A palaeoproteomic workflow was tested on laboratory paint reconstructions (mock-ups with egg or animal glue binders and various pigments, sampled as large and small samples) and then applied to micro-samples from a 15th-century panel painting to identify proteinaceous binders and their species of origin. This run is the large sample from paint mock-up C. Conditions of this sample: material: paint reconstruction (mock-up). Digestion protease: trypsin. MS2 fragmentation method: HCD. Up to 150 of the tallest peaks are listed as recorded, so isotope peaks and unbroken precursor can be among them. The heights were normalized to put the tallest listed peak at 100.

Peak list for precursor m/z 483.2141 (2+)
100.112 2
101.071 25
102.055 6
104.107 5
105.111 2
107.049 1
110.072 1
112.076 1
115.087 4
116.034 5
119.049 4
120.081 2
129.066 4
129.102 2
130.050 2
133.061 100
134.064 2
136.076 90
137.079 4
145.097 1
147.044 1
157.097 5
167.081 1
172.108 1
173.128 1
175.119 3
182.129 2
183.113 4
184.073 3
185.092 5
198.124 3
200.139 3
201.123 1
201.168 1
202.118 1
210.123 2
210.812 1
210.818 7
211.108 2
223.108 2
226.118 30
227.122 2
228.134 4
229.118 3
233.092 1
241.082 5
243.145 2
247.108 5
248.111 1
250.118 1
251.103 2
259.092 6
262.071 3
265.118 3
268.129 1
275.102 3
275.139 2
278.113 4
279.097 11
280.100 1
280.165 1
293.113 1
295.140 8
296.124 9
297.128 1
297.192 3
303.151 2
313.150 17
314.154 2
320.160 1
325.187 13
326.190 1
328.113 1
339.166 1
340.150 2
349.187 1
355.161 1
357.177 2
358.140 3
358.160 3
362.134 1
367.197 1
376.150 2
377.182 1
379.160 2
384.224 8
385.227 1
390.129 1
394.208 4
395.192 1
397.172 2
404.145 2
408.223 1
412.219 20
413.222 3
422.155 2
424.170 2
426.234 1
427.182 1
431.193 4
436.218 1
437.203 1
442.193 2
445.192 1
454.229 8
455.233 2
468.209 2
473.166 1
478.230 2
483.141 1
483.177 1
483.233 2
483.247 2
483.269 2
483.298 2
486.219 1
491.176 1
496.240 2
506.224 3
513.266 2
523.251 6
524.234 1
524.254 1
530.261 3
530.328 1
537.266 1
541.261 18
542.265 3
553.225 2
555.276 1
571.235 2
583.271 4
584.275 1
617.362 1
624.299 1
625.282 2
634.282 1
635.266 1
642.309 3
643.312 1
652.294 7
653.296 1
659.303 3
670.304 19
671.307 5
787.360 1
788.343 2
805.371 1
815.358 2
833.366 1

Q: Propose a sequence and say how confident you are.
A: SPQVEEYN, near certain

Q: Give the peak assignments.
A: y1 (133.061); immonium Y (136.076); int PQ (226.118); immonium Q (101.071); b4 (412.219); b6 (670.304); b5 (541.261); b3 (313.150); int PQV (325.187); y2-NH3 (279.097); y2 (296.124); b3-H2O (295.140); a4 (384.224); int PQVE (454.229); b6-H2O (652.294); int EE (259.092); immonium E (102.055); b5-H2O (523.251); b2 (185.092); int EE-H2O (241.082); a2 (157.097); b6 13C (671.307); y1-NH3 (116.034); int PQVEE (583.271); int QV (228.134); immonium Y 13C (137.079); b4-H2O (394.208); y2-H2O (278.113); int QV-CO (200.139); int PQ-CO (198.124); int VE (229.118); a6 (642.309); b5 13C (542.265); int EY-CO (265.118); int EY-H2O (275.102); b4 13C (413.222); int VEE (358.160); a5 (513.266); int QVE (357.177); y1 13C (134.064); int PQ 13C (227.122); int VE-H2O (211.108); int EEY-H2O (404.145); int VEE-H2O (340.150); b7-H2O (815.358); int PQVE 13C (455.233); b3 13C (314.154); int EEY (422.155); b2-H2O (167.081); int QVE-H2O (339.166); b7 (833.366); b6-H2O 13C (653.296); int PQV 13C (326.190); int VE-CO (201.123); a7 (805.371); y5-H2O (635.266); int QVEE (486.219); a4 13C (385.227); b4-NH3 (395.192); y2 13C (297.128); int EY (293.113); y2-NH3 13C (280.100); int PQVEE 13C (584.275); b5-NH3 (524.234); b5-H2O 13C (524.254); a6 13C (643.312)

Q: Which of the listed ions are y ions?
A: y1 and y2.

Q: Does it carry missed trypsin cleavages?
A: None were missed.

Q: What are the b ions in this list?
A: b2, b3, b4, b5, b6 and b7.